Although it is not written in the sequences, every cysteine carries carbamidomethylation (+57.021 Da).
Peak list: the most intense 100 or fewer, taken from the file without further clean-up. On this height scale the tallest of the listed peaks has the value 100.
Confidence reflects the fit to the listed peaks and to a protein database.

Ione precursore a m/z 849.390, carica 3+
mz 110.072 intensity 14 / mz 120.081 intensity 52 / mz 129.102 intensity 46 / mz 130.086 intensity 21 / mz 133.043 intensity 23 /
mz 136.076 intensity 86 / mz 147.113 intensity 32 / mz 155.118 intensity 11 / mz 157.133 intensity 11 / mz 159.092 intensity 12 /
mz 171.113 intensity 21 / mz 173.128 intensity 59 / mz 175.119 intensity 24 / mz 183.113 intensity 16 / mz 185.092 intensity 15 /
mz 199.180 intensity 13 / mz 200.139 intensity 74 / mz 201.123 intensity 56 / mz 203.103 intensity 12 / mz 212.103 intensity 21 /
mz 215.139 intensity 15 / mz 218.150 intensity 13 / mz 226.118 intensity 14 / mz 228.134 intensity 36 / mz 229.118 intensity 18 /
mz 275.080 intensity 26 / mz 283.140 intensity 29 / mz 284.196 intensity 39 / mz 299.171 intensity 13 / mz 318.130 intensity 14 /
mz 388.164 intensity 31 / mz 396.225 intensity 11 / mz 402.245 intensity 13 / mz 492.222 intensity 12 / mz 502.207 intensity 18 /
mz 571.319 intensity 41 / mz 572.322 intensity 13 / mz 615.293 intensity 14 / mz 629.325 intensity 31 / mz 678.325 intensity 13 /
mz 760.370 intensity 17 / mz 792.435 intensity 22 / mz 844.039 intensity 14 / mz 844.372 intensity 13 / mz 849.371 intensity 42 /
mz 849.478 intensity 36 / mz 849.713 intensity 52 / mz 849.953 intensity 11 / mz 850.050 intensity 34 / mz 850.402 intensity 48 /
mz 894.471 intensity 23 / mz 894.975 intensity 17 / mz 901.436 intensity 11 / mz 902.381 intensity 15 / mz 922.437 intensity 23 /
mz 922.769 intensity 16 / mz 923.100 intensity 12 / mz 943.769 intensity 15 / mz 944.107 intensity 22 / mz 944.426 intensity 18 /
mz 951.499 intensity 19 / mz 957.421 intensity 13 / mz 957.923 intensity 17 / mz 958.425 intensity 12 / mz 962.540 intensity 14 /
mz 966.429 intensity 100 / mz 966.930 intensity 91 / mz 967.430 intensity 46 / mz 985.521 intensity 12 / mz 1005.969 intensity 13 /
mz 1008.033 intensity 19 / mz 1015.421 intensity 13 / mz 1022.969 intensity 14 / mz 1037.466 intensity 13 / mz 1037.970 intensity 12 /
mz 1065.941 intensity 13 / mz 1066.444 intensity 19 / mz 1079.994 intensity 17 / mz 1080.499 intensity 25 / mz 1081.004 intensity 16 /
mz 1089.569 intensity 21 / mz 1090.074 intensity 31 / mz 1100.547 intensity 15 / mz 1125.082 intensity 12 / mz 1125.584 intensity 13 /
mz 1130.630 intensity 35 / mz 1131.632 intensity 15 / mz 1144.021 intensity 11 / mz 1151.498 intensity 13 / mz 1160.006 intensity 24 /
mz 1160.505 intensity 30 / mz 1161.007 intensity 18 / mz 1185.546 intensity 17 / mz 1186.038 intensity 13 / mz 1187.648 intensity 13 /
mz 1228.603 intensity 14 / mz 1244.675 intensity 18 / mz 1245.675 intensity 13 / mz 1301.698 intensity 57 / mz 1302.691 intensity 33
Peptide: NLCNIPCSALLSSDITASVNCAK plus a potassium ion in place of a proton (+37.956 Da), site not determined 0.40
Peaks accounted for:
147.11 → y1
218.15 → y2
492.22 → y4
678.33 → y6
966.43 → y18++
1022.97 → y19++
1079.99 → y20++
1160.01 → y21++
228.13 → b2
388.16 → b3
502.21 → b4
615.29 → b5
129.10 → y1-H2O
130.09 → y1-NH3
201.12 → y2-NH3
957.42 → y18-H2O++
957.92 → y18-NH3++
1151.50 → y21-NH3++
200.14 → a2
133.04 → C(cam) immonium
958.43 → y18-NH3++ iso1
966.93 → y18++ iso1
967.43 → y18++ iso2
1080.50 → y20++ iso1
1081.00 → y20++ iso2
1160.51 → y21++ iso1
1161.01 → y21++ iso2

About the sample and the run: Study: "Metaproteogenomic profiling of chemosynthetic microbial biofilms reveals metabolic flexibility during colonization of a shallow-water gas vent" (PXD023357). The protease here was trypsin.